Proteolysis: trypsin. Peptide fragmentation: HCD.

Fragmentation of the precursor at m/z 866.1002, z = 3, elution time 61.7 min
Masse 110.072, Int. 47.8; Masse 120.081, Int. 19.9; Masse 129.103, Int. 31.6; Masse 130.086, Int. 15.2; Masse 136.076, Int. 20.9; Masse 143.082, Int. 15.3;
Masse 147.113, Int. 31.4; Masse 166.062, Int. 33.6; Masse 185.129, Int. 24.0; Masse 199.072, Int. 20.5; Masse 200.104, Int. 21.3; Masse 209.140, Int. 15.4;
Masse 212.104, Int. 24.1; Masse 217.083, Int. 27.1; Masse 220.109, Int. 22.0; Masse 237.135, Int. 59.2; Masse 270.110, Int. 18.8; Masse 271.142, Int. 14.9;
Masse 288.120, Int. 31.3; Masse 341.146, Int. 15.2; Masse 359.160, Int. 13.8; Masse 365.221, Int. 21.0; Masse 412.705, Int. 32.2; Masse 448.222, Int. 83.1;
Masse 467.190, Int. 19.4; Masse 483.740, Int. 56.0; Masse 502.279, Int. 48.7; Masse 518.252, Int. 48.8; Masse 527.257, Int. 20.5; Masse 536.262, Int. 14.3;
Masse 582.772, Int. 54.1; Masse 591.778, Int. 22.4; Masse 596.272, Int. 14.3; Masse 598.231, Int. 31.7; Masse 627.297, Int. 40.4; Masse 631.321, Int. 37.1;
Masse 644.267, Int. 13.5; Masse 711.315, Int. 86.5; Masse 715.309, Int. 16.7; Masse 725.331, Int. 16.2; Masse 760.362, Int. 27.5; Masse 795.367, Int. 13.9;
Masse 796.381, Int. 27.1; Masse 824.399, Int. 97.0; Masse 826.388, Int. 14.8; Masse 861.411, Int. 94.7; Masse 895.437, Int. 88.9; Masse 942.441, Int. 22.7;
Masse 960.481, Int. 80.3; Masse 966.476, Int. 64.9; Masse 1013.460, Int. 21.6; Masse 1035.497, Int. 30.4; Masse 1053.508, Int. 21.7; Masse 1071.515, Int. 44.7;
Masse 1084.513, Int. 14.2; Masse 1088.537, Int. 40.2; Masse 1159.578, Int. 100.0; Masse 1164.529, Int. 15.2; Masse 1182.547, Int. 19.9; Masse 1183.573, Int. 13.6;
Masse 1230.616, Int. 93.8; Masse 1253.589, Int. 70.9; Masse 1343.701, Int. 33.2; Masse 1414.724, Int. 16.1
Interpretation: VHDDMLLAASEALAAQVTEEHFAK
P(correct): 0.90
Mods: none; Matched intensity: 87%; Residues the ladder does not order: V1-H2, F22-A23
Peak annotations:
* 110.07 = immonium H
* 120.08 = immonium F
* 129.10 = y1-H2O
* 130.09 = y1-NH3
* 143.08 = int(AA)
* 147.11 = y1
* 185.13 = int(LA)
* 199.07 = int(SE-H2O)
* 200.10 = int(AQ)
* 209.14 = a2
* 217.08 = int(SE)
* 237.14 = b2
* 270.11 = int(ASE-H2O)
* 271.14 = int(AAQ)
* 288.12 = int(ASE)
* 359.16 = int(AASE)
* 365.22 = y3
* 412.71 = b7²⁺
* 448.22 = b8²⁺
* 467.19 = b4
* 483.74 = b9²⁺
* 502.28 = y4
* 518.25 = b10-H2O²⁺
* 527.26 = b10²⁺
* 536.26 = y9-NH3²⁺
* 582.77 = b11-H2O²⁺
* 591.78 = b11²⁺
* 598.23 = b5
* 627.30 = b12²⁺
* 631.32 = y5
* 711.32 = b6
* 760.36 = y6
* 824.40 = b7
* 861.41 = y7
* 895.44 = b8
* 960.48 = y8
* 966.48 = b9
* 1035.50 = b10-H2O
* 1053.51 = b10
* 1071.52 = y9-NH3
* 1088.54 = y9
* 1159.58 = y10
* 1164.53 = b11-H2O
* 1182.55 = b11
* 1230.62 = y11
* 1253.59 = b12
* 1343.70 = y12
* 1414.72 = y13